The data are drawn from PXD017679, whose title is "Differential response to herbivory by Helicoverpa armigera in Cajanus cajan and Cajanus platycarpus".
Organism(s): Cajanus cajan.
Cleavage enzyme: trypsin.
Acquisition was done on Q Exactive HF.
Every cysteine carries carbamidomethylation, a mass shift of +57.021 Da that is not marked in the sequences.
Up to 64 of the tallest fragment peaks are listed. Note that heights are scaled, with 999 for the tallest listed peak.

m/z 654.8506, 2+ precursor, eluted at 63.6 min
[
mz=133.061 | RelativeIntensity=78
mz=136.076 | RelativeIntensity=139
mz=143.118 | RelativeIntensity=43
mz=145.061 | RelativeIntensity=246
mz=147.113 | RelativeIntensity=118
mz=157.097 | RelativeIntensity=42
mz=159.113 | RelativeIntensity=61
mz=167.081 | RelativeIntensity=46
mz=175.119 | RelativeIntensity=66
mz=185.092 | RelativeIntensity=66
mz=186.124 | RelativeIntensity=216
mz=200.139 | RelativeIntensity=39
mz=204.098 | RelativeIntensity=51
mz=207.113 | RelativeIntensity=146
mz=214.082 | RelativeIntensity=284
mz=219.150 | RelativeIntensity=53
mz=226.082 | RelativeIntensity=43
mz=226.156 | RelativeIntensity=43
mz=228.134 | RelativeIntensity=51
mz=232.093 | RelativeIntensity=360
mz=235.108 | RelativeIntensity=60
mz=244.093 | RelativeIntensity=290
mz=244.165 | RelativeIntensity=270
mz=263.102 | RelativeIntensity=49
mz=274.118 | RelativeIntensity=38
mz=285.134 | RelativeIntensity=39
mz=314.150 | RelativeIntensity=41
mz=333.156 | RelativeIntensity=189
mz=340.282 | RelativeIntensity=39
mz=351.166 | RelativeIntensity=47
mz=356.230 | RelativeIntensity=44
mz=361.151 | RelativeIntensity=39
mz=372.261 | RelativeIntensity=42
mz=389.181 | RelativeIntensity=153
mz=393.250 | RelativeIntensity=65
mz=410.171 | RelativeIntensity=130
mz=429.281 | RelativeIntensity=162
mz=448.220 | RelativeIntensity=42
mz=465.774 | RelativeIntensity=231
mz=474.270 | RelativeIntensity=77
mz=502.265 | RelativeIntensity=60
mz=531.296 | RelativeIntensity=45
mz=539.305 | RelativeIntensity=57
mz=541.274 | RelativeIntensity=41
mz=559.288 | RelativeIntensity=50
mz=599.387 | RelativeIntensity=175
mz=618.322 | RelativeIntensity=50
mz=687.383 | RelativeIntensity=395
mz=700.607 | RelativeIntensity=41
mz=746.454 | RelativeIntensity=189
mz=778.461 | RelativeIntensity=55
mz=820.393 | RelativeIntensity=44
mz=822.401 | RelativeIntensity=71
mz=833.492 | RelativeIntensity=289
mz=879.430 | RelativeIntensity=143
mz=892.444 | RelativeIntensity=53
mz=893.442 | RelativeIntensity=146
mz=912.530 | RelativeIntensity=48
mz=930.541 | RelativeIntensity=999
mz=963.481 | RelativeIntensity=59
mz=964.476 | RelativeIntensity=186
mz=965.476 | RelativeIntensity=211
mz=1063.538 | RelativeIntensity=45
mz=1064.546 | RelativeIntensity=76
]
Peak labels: 930.541 y9; 232.093 b3; 833.492 y8; 214.082 b3-H2O; 244.165 y2; 145.061 b2; 465.774 y9^2; 186.124 int. GK; 746.454 y7; 599.387 y6; 429.281 y4; 389.181 int. GSFP; 207.113 int. SF-CO; 147.113 y1; 185.092 int. PS; 502.265 int. PSFGL; 235.108 int. SF; 539.305 y10^2; 228.134 int. GLG; 204.098 a3; 559.288 int. PSFGLG; 912.530 y9-H2O; 167.081 int. PS-H2O; 356.230 int. GLGK; 226.156 y2-H2O; 372.261 y3; 157.097 int. PS-CO; 361.151 b4-H2O
Putative peptide: SGSFPSFGLGKPK
Estimated confidence: firm
Modified residues: none
Molecular formula: C61H93N15O17
Intensity explained: 58%
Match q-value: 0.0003
Protein match: NAD(P)-binding domain-containing protein (KK1_033192, A0A151RRZ0)
Precursor neutral mass: 1307.687 Da
Order not fixed by the main ion series: S1-G2, G8-L9